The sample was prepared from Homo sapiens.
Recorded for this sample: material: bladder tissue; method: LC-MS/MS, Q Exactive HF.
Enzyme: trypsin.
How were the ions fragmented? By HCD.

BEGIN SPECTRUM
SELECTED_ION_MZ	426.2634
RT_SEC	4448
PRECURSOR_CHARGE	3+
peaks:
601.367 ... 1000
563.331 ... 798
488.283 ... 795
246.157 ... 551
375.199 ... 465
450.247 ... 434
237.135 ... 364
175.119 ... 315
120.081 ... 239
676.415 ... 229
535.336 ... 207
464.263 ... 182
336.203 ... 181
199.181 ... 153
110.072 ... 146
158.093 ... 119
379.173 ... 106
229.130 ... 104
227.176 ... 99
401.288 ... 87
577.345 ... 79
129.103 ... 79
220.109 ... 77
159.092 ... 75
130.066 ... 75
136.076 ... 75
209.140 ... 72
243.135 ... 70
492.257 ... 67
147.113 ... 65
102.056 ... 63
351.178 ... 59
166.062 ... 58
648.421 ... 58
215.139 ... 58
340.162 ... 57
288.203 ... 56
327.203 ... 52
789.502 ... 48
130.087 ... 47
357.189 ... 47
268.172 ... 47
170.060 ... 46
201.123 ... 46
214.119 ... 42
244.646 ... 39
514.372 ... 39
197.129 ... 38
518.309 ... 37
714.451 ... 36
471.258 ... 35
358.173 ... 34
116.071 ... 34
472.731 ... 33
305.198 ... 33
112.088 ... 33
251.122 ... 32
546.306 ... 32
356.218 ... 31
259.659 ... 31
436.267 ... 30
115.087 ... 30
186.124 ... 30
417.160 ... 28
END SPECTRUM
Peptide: VHVNLLLIEAR 0.80 or VHVNLLLLEAR 0.15
Leucine and isoleucine cannot be told apart here.
Labelled peaks for the leading candidate:
y5	601.367
b5	563.331
y4	488.283
y2	246.157
y3	375.199
b4	450.247
b2	237.135
y1	175.119
b6	676.415
a5	535.336
internal HVNL	464.263
b3	336.203
internal LL-CO	199.181
immonium H	110.072
y1-NH3	158.093
y2-NH3	229.130
internal LL	227.176
a2	209.140
internal IE	243.135
immonium E	102.056
internal HVN	351.178
a6	648.421
internal IE-CO	215.139
internal VNL	327.203
b7	789.502
y3-H2O	357.189
internal VN	214.119
y4(2+)	244.646
y6	714.451
y4-NH3	471.258
y3-NH3	358.173
immonium R-NH3	112.088
b5-NH3	546.306
internal LIE	356.218
internal VN-CO	186.124